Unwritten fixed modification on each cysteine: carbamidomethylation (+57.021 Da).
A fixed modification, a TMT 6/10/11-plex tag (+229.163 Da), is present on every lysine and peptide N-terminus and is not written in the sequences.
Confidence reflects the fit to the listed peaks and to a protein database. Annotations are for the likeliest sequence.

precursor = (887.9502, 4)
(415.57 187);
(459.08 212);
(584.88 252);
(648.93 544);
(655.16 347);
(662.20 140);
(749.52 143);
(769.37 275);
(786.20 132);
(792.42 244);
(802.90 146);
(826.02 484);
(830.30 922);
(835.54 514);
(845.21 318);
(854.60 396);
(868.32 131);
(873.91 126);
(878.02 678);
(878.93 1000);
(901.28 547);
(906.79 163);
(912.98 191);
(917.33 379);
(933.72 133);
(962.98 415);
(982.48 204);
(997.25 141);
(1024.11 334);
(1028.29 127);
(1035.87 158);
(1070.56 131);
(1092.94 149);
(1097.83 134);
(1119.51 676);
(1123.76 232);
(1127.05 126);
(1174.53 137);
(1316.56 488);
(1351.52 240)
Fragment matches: -
Best candidate: unidentified

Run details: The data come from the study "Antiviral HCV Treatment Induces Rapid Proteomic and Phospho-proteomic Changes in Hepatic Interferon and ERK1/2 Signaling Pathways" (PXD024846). The analysed material came from Homo sapiens. Recorded on Orbitrap Fusion. Fragment masses are of low resolution, good to about 0.5 m/z.